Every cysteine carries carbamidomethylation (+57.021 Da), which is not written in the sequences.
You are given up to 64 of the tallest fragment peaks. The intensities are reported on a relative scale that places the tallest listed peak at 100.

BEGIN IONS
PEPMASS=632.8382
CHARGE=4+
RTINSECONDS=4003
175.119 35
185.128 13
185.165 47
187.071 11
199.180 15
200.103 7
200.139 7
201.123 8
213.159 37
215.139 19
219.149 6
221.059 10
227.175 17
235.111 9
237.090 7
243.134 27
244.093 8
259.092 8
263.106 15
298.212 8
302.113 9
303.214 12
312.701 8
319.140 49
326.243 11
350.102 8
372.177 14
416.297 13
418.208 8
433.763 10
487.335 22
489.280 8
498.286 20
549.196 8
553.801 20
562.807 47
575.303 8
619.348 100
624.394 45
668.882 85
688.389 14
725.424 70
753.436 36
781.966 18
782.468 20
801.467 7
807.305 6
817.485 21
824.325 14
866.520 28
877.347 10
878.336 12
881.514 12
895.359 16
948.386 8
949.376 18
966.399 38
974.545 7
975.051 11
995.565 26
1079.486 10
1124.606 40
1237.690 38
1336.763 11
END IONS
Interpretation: NGFVM[+31.9898]GEGAAILVLEELEHALKR
Chance of being right: 0.90
PTMs: dioxidation on M5 | Formula: C111H182N30O35S | Theoretical neutral mass: 2527.3105 Da | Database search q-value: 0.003 | Protein: 3-oxoacyl-[acyl-carrier-protein] synthase 2 (Cthe_0932, A3DDY7) | Location: 226-248 | Organism: Acetivibrio thermocellus | Observed mass: 2527.324 Da | Order not shown by the fragments: N1-F3, G6-E7
Identified fragments: y1 = 175.119; y2 = 303.214; y3 = 416.297; y4 = 487.335; y5 = 624.394; y5(2+) = 312.701; y6 = 753.436; y7 = 866.520; y7(2+) = 433.763; y8 = 995.565; y8(2+) = 498.286; y9 = 1124.606; y9(2+) = 562.807; y10 = 1237.690; y10(2+) = 619.348; y11 = 1336.763; y11(2+) = 668.882; y12(2+) = 725.424; y13(2+) = 781.966; y14(2+) = 817.485; y16(2+) = 881.514; y18(2+) = 974.545; b3 = 319.140; b4 = 418.208; b8 = 824.325; b9 = 895.359; b10 = 966.399; b11 = 1079.486; y3-17(2+) = 200.139; y8-18(2+) = 489.280; y9-18(2+) = 553.801; b3-17 = 302.113; b8-17 = 807.305; b9-18 = 877.347; b9-17 = 878.336; b10-18 = 948.386; b10-17 = 949.376; internal AI = 185.128; internal LV-28 = 185.165; internal GE = 187.071; internal IL-28 = 199.180; internal GAA = 200.103; internal LV = 213.159; internal LE-28 = 215.139; internal M[+31.9898]G = 221.059; internal IL = 227.175; internal VM[+31.9898]-28 = 235.111; internal LE = 243.134; internal GEG = 244.093; internal EE = 259.092; internal VM[+31.9898] = 263.106; internal AIL = 298.212; internal ILV = 326.243; internal M[+31.9898]GE = 350.102; internal LEE = 372.177; y13(2+) M+1 = 782.468; y18(2+) M+1 = 975.051

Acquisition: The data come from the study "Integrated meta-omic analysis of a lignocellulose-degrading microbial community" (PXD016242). Sample details: organism: SEM1b microbial consortium (Ruminiclostridium thermocellum, Coprothermobacter proteolyticus, Methanothermobacter thermautotrophicus and others); material: cells from culture; medium: spruce cellulose medium; time: 23 h. Enzymatic digestion was performed using trypsin. Instrument used: Q Exactive. Fragmentation used: HCD.